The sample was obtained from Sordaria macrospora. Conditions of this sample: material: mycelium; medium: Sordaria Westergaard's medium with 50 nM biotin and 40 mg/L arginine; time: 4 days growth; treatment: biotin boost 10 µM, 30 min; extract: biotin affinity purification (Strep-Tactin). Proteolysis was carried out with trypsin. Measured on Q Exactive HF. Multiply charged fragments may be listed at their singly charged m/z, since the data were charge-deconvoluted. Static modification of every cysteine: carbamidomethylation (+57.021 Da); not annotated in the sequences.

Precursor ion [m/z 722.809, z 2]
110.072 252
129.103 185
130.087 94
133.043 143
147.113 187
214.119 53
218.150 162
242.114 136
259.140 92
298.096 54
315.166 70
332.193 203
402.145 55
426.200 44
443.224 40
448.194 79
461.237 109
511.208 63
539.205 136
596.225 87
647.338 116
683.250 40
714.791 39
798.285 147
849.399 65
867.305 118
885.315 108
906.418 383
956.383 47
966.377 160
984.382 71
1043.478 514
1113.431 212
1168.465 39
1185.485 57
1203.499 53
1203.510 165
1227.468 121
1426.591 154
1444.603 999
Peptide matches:
1. (fo)-NVCHGSDSVENAK (fairly high)
Chemical formula: C56H89N19O24S; Calculated monoisotopic mass: 1443.6049 Da; Share of listed intensity explained: 72%; Backbone bonds with an ion: 10 of 12; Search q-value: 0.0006; From protein: Nucleoside diphosphate kinase (SMACR_04392, A0A8S8ZKY4); Order taken from the database: N1-V2, S6-D7
Annotation:
Imm-H: 110.072
y1-H2O+: 129.103
y1-NH3+: 130.087
Imm-C(cam): 133.043
y1+: 147.113
a2+: 214.119
y2+: 218.150
b2+: 242.114
internal CH: 298.096
y3-NH3+: 315.166
y3+: 332.193
b3+: 402.145
y4-H2O+: 443.224
y4+: 461.237
a4+: 511.208
b4+: 539.205
b5+: 596.225
y6+: 647.338
b7+: 798.285
y8+: 849.399
b8-H2O+: 867.305
b8+: 885.315
y9+: 906.418
b9-H2O+: 966.377
b9+: 984.382
y10+: 1043.478
b10+: 1113.431
y11+: 1203.510
b11+: 1227.468